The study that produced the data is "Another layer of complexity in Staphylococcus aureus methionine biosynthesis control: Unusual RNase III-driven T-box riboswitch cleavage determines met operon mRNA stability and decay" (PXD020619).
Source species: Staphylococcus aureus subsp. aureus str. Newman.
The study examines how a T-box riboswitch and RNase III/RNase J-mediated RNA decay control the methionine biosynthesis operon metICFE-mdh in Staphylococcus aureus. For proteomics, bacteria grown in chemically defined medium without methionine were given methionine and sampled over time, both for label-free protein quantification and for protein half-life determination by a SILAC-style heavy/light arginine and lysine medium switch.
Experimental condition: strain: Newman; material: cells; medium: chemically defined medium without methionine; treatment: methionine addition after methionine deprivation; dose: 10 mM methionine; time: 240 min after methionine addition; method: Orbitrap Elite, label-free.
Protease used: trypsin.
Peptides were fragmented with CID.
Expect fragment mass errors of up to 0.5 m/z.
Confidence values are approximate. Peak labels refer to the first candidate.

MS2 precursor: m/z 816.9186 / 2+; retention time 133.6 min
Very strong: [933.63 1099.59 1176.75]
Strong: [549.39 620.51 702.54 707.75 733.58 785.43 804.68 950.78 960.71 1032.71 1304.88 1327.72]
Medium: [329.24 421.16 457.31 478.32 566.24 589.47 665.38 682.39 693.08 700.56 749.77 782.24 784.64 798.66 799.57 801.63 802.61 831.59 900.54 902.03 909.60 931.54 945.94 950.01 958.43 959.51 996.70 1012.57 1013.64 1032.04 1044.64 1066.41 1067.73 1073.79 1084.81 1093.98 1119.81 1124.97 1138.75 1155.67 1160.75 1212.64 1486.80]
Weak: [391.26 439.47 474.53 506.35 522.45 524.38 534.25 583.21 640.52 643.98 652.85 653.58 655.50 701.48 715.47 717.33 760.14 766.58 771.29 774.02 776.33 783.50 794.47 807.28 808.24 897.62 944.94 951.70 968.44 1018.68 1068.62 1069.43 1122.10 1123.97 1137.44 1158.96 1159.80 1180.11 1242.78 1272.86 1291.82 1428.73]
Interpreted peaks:
y3 +LMK: 391.26
y4 +S: 478.32
y5 +A: 549.39
y6 +A: 620.51
y7 +L: 733.58
y8 +A: 804.68
y9 +E: 933.63
y10 +V: 1032.71
y11 +S: 1119.81
y12 +G: 1176.75
y13 +Q: 1304.88
y14^2 +V: 702.54
y15^2 +D: 760.14
b3 +[+57.0215]-GDV: 329.24
b4 +Q: 457.31
b7 +GSV: 700.56
b9 +EA: 900.54
b12 +LAA: 1155.67
b13 +S: 1242.78
b15 +LM: 1486.80
y7-H2O: 715.47
b4-H2O: 439.47
b7-H2O: 682.39
b10-NH3: 996.70
b11-NH3: 1067.73
b12-NH3: 1138.75
b7 M+1: 701.48
b11-NH3 M+1: 1068.62
Shortlist: {"[+57.0215]-GDVQGSVEALAASLMK": "65%", "GD[+57.0215]VQGSVEALAASLMK": "20%"}
Observed mass: 1631.823 Da